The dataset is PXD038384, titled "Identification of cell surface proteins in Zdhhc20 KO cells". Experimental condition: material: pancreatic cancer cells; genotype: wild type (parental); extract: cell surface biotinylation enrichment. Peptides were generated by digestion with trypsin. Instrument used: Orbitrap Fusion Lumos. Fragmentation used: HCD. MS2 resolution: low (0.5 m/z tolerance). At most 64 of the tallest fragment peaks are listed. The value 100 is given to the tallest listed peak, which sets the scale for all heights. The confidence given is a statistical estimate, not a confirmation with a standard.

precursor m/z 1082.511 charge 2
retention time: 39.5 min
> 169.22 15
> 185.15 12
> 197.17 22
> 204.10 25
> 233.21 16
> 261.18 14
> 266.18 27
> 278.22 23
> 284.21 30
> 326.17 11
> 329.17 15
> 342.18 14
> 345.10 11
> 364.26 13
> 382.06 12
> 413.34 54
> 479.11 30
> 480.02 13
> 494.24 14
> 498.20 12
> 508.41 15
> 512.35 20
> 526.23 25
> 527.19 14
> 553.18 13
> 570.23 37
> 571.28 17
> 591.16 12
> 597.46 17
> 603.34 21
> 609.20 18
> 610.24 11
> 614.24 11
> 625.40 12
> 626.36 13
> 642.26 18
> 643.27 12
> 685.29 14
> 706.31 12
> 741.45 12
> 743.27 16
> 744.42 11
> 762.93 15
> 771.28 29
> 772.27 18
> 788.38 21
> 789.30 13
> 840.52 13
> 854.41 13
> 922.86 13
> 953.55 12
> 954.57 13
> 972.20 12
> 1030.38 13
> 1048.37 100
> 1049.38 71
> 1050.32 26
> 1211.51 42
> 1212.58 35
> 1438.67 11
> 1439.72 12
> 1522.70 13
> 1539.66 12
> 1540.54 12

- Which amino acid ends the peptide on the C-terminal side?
  Lysine (K)

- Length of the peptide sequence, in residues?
  It has 18 residues.

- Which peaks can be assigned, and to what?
  169.22 a2; 197.17 b2; 261.18 y2-NH3; 266.18 b3-H2O; 278.22 y2; 284.21 b3; 494.24 b5-H2O; 512.35 b5; 570.23 y4; 571.28 y4+i; 597.46 a6 or y9-H2O^2; 625.40 b6; 685.29 y5; 771.28 y6-NH3; 772.27 y6-NH3+i; 788.38 y6; 789.30 y6+i; 840.52 b8; 953.55 b9; 1048.37 y8; 1049.38 y8+i; 1211.51 y9; 1212.58 y9+i; 1438.67 y11; 1439.72 y11+i; 1522.70 y12-NH3; 1539.66 y12; 1540.54 y12+i

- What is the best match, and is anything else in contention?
  VPSVELTNLYPYCDYEMK
Match confidence: 0.90